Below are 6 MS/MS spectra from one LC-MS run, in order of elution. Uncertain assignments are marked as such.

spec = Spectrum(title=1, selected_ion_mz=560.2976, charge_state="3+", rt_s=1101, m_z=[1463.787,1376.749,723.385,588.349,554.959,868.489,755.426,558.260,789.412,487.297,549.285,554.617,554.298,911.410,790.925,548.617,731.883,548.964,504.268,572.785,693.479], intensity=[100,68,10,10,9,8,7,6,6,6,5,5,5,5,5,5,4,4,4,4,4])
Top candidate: unidentified

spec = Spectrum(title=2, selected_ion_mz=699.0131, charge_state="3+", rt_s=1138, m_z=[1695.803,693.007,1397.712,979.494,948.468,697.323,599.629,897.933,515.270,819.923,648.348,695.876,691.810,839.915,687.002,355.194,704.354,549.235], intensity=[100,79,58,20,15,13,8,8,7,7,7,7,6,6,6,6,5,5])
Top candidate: unknown

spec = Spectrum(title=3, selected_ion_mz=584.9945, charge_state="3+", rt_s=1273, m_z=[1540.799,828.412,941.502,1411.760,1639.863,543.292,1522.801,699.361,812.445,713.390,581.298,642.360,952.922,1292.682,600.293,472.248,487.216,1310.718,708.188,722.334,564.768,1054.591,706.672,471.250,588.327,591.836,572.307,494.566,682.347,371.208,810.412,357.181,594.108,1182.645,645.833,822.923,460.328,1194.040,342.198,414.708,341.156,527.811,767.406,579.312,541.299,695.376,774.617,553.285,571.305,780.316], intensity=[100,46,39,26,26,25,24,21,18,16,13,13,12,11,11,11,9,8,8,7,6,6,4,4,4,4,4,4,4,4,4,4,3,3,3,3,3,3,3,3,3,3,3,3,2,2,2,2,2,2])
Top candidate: no reliable match

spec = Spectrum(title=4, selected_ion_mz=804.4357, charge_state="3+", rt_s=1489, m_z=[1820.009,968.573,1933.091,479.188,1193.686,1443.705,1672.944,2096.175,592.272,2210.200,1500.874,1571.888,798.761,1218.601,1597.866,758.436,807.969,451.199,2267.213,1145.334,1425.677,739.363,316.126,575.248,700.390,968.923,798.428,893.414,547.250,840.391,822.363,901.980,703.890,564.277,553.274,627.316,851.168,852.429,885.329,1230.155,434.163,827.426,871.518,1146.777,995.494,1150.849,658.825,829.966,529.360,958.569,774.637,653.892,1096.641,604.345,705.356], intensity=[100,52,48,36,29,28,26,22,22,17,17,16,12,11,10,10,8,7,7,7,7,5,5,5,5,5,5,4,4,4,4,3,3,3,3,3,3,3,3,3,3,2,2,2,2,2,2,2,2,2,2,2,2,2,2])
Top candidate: (cam)-SGNYIFTAGHLPQPIGGDLIVGK (confidence 0.75)
Identified fragments: 758.436 -> y8, 871.518 -> y9, 968.573 -> y10, 1096.641 -> y11, 1193.686 -> y12, 653.892 -> y13^2, 1500.874 -> y15, 1571.888 -> y16, 1672.944 -> y17, 1820.009 -> y18, 1933.091 -> y19, 2096.175 -> y20, 2210.200 -> y21, 2267.213 -> y22, 316.126 -> b3, 479.188 -> b4, 592.272 -> b5, 840.391 -> b7, 1218.601 -> b11, 1443.705 -> b13, 827.426 -> b15^2, 901.980 -> y18-NH3^2, 575.248 -> b5-NH3, 893.414 -> b8-H2O, 1425.677 -> b13-H2O, 564.277 -> a5, 798.428 -> precursor-H2O^3, 798.761 -> precursor-NH3^3

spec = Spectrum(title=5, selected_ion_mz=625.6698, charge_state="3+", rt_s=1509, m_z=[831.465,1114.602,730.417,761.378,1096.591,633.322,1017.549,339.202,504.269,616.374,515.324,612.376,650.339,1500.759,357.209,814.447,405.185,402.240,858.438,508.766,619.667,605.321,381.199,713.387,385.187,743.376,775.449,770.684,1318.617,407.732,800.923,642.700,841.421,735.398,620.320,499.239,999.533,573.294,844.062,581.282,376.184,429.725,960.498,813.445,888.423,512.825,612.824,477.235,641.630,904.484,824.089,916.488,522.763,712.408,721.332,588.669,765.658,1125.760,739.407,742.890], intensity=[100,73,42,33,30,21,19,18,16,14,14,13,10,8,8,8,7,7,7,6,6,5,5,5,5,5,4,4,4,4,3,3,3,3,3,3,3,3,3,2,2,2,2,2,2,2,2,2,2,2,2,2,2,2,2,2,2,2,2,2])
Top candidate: (cam)-VTVFEQPWTNTLQVR (confidence 0.70)
Identified fragments: 402.240 -> y3, 515.324 -> y4, 616.374 -> y5, 730.417 -> y6, 831.465 -> y7, 1017.549 -> y8, 1114.602 -> y9, 357.209 -> b3, 633.322 -> b5, 761.378 -> b6, 858.438 -> b7, 712.408 -> y6-H2O, 713.387 -> y6-NH3, 813.445 -> y7-H2O, 814.447 -> y7-NH3, 407.732 -> y7-NH3^2, 999.533 -> y8-H2O, 1096.591 -> y9-H2O, 612.824 -> y10-H2O^2, 1500.759 -> y12-H2O, 800.923 -> y13-NH3^2, 339.202 -> b3-H2O, 743.376 -> b6-H2O, 841.421 -> b7-NH3, 619.667 -> precursor-H2O^3, 376.184 -> internal VFE, 385.187 -> internal PWT, 477.235 -> internal TVFE

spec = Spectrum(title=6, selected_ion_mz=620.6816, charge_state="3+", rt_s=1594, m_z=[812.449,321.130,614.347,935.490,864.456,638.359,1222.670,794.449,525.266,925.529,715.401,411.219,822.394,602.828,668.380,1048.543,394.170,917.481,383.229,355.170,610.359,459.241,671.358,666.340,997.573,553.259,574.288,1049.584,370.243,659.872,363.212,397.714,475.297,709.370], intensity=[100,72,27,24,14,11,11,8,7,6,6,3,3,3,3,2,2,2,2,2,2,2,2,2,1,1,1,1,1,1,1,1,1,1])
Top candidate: YTFILPEALPTPE(me)QVK (confidence 0.30); else YTFILPEALPTPEQVK(me) (confidence 0.05)
Identified fragments, assuming the first: 614.347 -> y5, 715.401 -> y6, 812.449 -> y7, 925.529 -> y8, 1222.670 -> y11, 668.380 -> y12^2, 525.266 -> b4, 638.359 -> b5, 864.456 -> b7, 935.490 -> b8, 794.449 -> y7-H2O, 602.828 -> y11-H2O^2, 659.872 -> y12-NH3^2, 394.170 -> b3-H2O, 917.481 -> b8-H2O, 610.359 -> a5, 383.229 -> internal ALPT

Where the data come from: Sample origin: Pythium sp. PV So7. Sample conditions: strain: Pi-S; material: cell-free culture filtrate; medium: Sabouraud dextrose broth; time: 7 days; treatment: 25 °C (ambient temperature). Digestion: trypsin. Instrument | Bruker Daltonics micrOTOF series.